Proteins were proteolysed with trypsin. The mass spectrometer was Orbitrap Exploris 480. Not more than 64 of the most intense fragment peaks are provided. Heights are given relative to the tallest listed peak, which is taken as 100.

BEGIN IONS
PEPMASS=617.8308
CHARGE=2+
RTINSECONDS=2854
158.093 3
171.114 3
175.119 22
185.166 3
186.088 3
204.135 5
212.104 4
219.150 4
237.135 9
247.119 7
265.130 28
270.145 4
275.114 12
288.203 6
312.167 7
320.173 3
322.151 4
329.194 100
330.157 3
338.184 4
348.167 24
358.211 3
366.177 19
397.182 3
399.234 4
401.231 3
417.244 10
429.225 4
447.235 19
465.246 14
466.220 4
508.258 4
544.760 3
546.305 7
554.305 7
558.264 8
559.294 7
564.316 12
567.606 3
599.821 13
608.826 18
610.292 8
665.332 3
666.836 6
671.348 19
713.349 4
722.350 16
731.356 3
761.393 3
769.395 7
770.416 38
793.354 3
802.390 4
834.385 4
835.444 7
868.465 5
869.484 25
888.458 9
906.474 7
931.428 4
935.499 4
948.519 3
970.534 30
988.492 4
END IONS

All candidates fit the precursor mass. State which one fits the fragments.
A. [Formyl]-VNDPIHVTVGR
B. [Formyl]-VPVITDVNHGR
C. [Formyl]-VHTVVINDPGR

C, [Formyl]-VHTVVINDPGR. Matched b and y ions per candidate: 2 for A, 2 for B and 13 for C.

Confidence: probable
Fragment ions: 158.093 = y1-NH3; 175.119 = y1; 237.135 = a2; 247.119 = b2-H2O; 265.130 = b2; 312.167 = y3-NH3; 329.194 = y3; 338.184 = a3; 348.167 = b3-H2O; 366.177 = b3; 447.235 = b4-H2O; 465.246 = b4; 546.305 = b5-H2O; 554.305 = y10²⁺; 558.264 = y5; 564.316 = b5; 608.826 = precursor-H2O²⁺; 671.348 = y6; 770.416 = y7; 869.484 = y8; 888.458 = b8-H2O; 906.474 = b8; 970.534 = y9